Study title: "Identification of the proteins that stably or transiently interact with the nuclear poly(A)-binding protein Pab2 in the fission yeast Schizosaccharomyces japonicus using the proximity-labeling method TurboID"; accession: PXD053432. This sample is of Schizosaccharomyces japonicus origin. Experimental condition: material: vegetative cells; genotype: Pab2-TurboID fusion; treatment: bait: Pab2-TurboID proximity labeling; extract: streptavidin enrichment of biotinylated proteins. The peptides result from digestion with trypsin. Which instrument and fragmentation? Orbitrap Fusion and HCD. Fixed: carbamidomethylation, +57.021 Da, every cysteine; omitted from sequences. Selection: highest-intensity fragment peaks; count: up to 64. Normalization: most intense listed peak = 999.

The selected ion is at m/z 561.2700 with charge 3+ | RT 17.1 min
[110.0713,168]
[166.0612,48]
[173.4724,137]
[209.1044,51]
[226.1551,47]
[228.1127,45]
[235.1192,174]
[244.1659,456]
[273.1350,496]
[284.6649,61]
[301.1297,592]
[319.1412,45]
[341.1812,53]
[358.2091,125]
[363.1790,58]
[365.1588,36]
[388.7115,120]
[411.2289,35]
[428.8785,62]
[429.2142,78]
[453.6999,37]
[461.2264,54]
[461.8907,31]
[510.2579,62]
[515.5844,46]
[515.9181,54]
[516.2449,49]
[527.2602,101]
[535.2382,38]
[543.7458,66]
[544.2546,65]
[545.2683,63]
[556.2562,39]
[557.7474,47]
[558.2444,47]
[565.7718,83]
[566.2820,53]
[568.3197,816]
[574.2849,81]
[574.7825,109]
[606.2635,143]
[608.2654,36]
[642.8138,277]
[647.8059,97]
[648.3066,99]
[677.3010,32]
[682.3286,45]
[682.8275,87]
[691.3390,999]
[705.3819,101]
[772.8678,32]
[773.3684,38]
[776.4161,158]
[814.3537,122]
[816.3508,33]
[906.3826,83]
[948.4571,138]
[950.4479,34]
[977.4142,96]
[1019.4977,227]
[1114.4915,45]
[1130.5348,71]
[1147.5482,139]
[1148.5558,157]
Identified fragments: y5 = 568.3197; y5 2+ = 284.6649; y6 +H = 705.3819; y7 +A = 776.4161; y7 2+ = 388.7115; y9 +GD = 948.4571; y10 +A = 1019.4977; y10 2+ = 510.2579; y11 +Q = 1147.5482; y11 2+ = 574.2849; y12 2+ +H = 642.8138; y12 3+ = 428.8785; y13 2+ +P = 691.3390; y13 3+ = 461.2264; y14 2+ +Y = 772.8678; y14 3+ = 515.5844; b2 +HY = 301.1297; b4 +PH = 535.2382; b8 = 906.3826; b8 2+ = 453.6999; b9 +A = 977.4142; b10 +H = 1114.4915; b10 2+ = 557.7474; b11 2+ +P = 606.2635; y11-NH3 = 1130.5348; y11-NH3 2+ = 565.7718; y13-H2O 2+ = 682.3286; y13-NH3 2+ = 682.8275; a2 = 273.1350; AH internal = 209.1044; PH internal = 235.1192; PHQ internal = 363.1790; imm(H) = 110.0713; y12 3+ 13C = 429.2142; y14 3+ 13C = 515.9181; b10 2+ 13C = 558.2444; y11 2+ 13C = 574.7825; y14 2+ 13C = 773.3684; y11 13C = 1148.5558
ID: HYPHQAGDAHPQAPR (prob. 99%)
Monoisotopic mass: 1680.7869 Da
Error: +0.7 ppm
Share of listed intensity explained: 76%
Bond coverage: 10 of 14
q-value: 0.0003
Source protein: 2'-phosphotransferase (tpt1, B6K5D9)
Protein positions: 310-324
Organism: Schizosaccharomyces japonicus